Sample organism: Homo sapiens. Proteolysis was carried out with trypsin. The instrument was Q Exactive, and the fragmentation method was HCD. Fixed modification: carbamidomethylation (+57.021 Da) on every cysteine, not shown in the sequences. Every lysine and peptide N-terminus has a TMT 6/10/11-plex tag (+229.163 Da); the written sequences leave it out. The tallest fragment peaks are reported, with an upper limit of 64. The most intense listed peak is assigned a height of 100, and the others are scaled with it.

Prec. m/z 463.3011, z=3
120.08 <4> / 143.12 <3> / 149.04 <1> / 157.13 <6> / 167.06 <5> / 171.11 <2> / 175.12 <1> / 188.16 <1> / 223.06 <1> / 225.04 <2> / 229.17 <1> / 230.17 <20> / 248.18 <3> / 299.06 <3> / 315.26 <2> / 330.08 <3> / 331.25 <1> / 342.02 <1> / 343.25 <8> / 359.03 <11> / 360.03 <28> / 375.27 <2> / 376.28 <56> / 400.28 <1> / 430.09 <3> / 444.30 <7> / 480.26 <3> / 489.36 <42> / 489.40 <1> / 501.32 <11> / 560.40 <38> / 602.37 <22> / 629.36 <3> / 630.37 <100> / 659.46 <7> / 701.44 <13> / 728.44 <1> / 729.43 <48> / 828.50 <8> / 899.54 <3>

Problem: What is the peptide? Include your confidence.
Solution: LTGEVVALK
Match confidence: 99%

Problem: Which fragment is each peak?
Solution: b4 at 630.37; y1 at 376.28; b5 at 729.43; y2 at 489.36; y3 at 560.40; a4 at 602.37; cleaved tag at 230.17; a5 at 701.44; b3 at 501.32; b6 at 828.50; b1 at 343.25; b2 at 444.30; y4 at 659.46; int. VA-CO at 143.12; b7 at 899.54; a1 at 315.26; int. VA at 171.11

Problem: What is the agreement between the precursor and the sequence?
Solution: -2.7 ppm, based on a calculated m/z of 463.3023.

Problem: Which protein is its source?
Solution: Cyclin-dependent kinase 2 (CDK2, P24941), residues 25 to 33.